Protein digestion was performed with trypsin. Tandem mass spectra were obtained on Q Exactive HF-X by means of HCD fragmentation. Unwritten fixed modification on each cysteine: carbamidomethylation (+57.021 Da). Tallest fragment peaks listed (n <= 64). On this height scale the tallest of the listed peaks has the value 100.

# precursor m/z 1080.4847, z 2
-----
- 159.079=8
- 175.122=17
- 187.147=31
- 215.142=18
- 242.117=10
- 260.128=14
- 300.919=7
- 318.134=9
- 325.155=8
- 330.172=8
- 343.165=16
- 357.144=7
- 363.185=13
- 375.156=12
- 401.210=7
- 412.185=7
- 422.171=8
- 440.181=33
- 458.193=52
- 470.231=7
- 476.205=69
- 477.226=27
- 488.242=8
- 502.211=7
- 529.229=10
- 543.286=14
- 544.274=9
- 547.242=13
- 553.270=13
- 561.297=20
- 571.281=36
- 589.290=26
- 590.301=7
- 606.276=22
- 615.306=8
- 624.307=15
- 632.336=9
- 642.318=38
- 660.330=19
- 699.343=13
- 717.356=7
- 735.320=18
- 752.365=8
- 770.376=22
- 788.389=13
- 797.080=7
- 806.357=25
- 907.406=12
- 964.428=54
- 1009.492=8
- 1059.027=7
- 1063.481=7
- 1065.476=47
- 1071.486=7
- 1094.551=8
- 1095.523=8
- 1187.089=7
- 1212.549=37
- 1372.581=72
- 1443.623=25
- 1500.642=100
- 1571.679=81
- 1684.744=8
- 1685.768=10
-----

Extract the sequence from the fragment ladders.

The neutral mass calculated from the precursor m/z 1080.4847 and charge 2+ is 2158.955 Da.

y-ion ladder, read starting at the C-terminus, from H2O plus a proton (19.018):
y1 175.122: +156.104 = R
y3 363.185: +188.063 = a gap consistent with G + M, or S + T
y4 477.226: +114.041 = N
y5 606.276: +129.050 = E
y6 735.320: +129.044 = E
y7 806.357: +71.037 = A
y8 907.406: +101.049 = T
y9 964.428: +57.022 = G
y10 1065.476: +101.048 = T
y11 1212.549: +147.073 = F
y12 1372.581: +160.032 = C(+57.02)
y13 1443.623: +71.042 = A
y14 1500.642: +57.019 = G
y15 1571.679: +71.037 = A
End of the y ladder to MH+: 588.28 = an unresolved gap

Reading the b ions from the N-terminus, with a proton (1.007) as the start:
b2 159.079: +158.072 = a gap consistent with A + S, or G + T
b3 260.128: +101.049 = T
b5 476.205: +216.077 = a gap consistent with D + T, or E + S
b6 589.290: +113.085 = L/I
b7 660.330: +71.040 = A
b8 717.356: +57.026 = G
b9 788.389: +71.033 = A

Reading, N- to C-terminus: (158.072 Da)T(216.077 Da)LAGACFTGTAEEN(188.063 Da)R (unresolved stretches are given as masses). Any L could be I.

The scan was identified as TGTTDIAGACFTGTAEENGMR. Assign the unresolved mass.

158.072: TG, 158.069 by calculation
216.077: TD, 216.075 by calculation
188.063: GM, 188.062 by calculation
Its calculated mass is 2158.926 Da, and the precursor gives 2158.955.

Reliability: secure, 99%
Ion assignments: 1500.642 y14 | 1571.679 y15 | 1372.581 y12 | 476.205 b5 | 964.428 y9 | 458.193 b5-H2O | 1065.476 y10 | 642.318 b7-H2O | 1212.549 y11 | 571.281 b6-H2O | 477.226 y4 | 589.290 b6 | 806.357 y7 | 1443.623 y13 | 606.276 y5 | 770.376 b9-H2O | 561.297 a6 | 660.330 b7 | 735.320 y6 | 175.122 y1 | 343.165 b4-H2O | 260.128 b3 | 699.343 b8-H2O | 363.185 y3 | 788.389 b9 | 907.406 y8 | 375.156 internal GTTD | 242.117 b3-H2O | 318.134 internal TTD | 632.336 a7 | 330.172 internal TDI | 159.079 b2 | 717.356 b8 | 1071.486 precursor-H2O 2+ | 401.210 internal TDIA